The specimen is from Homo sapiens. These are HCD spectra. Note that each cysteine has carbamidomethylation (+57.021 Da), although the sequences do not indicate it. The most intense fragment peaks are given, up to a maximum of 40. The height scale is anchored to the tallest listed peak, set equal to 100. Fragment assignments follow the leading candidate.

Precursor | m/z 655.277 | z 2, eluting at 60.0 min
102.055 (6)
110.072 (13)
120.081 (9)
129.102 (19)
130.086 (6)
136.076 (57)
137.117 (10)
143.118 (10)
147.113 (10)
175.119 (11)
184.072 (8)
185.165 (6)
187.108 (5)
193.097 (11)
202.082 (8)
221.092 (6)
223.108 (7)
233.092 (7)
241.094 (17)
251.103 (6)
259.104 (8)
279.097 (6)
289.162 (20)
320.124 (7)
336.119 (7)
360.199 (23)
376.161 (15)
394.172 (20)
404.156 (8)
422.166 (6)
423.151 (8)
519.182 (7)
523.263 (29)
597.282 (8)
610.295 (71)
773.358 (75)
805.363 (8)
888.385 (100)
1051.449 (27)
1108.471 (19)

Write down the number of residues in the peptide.
13 residues in total.

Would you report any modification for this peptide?
Nope.

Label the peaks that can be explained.
175.119 → y1 +R
289.162 → y3 +GG
360.199 → y4 +A
523.263 → y5 +Y
610.295 → y6 +S
773.358 → y7 +Y
888.385 → y8 +D
1051.449 → y9 +Y
1108.471 → y10 +G
202.082 → b3 +GGS
259.104 → b4 +G
422.166 → b5 +Y
184.072 → b3-H2O
241.094 → b4-H2O
404.156 → b5-H2O
519.182 → b6-H2O
394.172 → a5
193.097 → internal-GY-CO
221.092 → internal-GY
223.108 → internal-YS-CO
233.092 → internal-YS-H2O
251.103 → internal-YS
279.097 → internal-YD
336.119 → internal-GYD
423.151 → internal-SGYD
136.076 → immonium Y

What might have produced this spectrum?
GGSGYDYSYAGGR (0.99)

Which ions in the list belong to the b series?
b3, b4 and b5.

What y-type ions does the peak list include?
y1, y3, y4, y5, y6, y7, y8, y9 and y10.

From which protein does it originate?
Heterogeneous nuclear ribonucleoprotein K (HNRNPK, P61978), residues 365 to 377.